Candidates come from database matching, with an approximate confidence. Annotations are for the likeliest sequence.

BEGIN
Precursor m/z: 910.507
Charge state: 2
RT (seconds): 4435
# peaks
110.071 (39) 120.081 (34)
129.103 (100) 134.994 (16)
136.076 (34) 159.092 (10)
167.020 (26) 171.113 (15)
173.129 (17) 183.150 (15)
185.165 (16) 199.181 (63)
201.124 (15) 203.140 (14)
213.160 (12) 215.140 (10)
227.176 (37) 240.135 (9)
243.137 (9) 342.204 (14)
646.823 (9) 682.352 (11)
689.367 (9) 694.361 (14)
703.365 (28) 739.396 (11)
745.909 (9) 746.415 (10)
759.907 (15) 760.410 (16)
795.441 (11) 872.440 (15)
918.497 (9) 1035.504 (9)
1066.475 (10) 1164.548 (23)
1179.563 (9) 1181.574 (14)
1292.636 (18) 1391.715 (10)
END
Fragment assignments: 203.14: y_2 +AL, 227.18: b_2 +IL, 342.20: b_3 +D, 872.44: b_8, 1035.50: b_9 +Y, 1164.55: b_10 +E, 1292.64: b_11 +K, 646.82: b_11++, 703.37: b_12++ +I, 759.91: b_13++ +L, 739.40: b_7-H2O, 694.36: b_12-H2O++, 199.18: a_2, 136.08: imm. Y, 760.41: b_13++ iso1
Sequences that fit:
1) ILDETKGDYEKILVAL (99%)
Chemical formula: C83H138N18O27; Calculated monoisotopic mass: 1818.9979 Da; Cleavages seen: 9 of 15; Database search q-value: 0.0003; Protein match: Annexin A1 (ANXA1, P04083); Protein positions: 327-342; Protein's organism: Homo sapiens; Precursor neutral mass: 1818.999 Da; Stretches of unproven order: E4-D8, A15-L16

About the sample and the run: The study covers Escherichia coli and Homo sapiens. A549 cells infected with Salmonella enterica; MAPP proteasome-peptide isolation, proteasome pull-down and whole-cell extract; trypsin digestion for shotgun; label-free LC-MS/MS on Orbitrap Exploris 480. Sample details: strain: A549; material: cells. The peptides under study were measured in the absence of a protease digestion step. Measured on Orbitrap Exploris 480 (HCD).